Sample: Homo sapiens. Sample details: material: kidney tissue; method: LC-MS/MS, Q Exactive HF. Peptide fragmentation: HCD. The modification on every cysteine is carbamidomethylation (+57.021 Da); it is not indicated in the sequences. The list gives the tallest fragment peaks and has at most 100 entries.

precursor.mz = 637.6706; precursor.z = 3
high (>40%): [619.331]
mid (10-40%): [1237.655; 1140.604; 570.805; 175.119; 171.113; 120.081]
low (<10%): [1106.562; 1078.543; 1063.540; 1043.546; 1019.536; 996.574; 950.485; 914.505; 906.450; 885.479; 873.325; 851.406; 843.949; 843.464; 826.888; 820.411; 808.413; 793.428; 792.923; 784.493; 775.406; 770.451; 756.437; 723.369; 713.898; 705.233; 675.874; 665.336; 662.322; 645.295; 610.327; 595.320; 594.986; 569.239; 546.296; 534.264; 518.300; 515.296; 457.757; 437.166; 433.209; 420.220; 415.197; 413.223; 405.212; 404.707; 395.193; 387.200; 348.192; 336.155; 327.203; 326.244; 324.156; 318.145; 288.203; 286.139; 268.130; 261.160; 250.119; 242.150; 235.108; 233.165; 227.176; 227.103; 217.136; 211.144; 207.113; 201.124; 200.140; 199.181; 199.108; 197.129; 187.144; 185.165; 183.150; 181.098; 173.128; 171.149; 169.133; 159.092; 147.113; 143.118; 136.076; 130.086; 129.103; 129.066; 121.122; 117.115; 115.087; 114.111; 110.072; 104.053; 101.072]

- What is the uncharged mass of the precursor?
  With 1.00728 as the proton mass, (m/z − 1.00728) × 3 = 1909.990 Da.

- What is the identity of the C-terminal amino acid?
  Arginine [R].

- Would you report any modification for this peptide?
  Modifications to report: none.

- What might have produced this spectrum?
  * GAPTSFLPPEASQLKPDR (99%)

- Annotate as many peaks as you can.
  101.072 a2; 120.081 immonium F; 129.066 b2; 171.113 int PT-CO; 175.119 y1; 181.098 int PT-H2O; 183.150 int LP-CO; 199.108 int PT; 207.113 int SF-CO; 211.144 int LP; 227.103 int PE; 233.165 int FL-CO; 235.108 int SF; 242.150 int QL; 261.160 int FL; 268.130 int PTS-H2O; 286.139 int PTS; 318.145 int TSF-H2O; 324.156 int PPE; 336.155 int TSF; 348.192 int SFL; 387.200 y3; 395.193 int PPEA; 433.209 int PTSF; 457.757 y8^2+; 515.296 y4; 546.296 int PTSFL; 570.805 y10^2+; 594.986 y16^3+; 595.320 y16^3+ M+1; 610.327 y11-H2O^2+; 619.331 y11^2+; 675.874 y12^2+; 756.437 y6; 792.923 y14^2+; 793.428 y14^2+ M+1; 843.464 y7; 914.505 y8; 1043.546 y9; 1140.604 y10; 1237.655 y11